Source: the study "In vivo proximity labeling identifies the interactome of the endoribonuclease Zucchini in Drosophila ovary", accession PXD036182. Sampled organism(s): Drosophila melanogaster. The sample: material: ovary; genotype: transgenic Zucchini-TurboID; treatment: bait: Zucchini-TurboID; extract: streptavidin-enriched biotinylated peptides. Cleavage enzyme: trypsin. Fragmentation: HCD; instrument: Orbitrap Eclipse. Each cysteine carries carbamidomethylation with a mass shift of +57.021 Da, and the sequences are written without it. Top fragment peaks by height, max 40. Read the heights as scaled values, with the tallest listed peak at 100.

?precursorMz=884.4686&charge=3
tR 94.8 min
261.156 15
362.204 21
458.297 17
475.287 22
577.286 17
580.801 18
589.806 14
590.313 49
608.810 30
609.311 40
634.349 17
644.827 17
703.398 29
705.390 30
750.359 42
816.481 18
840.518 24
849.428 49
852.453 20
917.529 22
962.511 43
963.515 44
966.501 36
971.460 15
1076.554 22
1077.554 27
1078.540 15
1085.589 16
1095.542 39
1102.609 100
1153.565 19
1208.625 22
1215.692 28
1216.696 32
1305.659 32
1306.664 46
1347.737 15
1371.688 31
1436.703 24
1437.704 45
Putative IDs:
1. RYAMLDVLNTGAMIGQTLIDLTNK - high, 99%
Modifications: none; Formula: C115H195N31O36S2; Theoretical neutral mass: 2650.3822 Da; Intensity explained: 65%; Bonds covered: 14 of 23; Stretches of unproven order: R1-D6, T10-A12, G15-Q16, N23-K24
Peak labels:
261.156,y(2)
362.204,y(3)
475.287,y(4)
590.313,y(5)
703.398,y(6)
816.481,y(7)
917.529,y(8)
1102.609,y(10)
1215.692,y(11)
750.359,b(6)
849.428,b(7)
962.511,b(8)
1076.554,b(9)
1305.659,b(12)
1436.703,b(13)
1085.589,y(10)-NH3
608.810,b(11)-H2O++
609.311,b(11)-H2O++ 13C
963.515,b(8) 13C
1077.554,b(9) 13C
1216.696,y(11) 13C
1306.664,b(12) 13C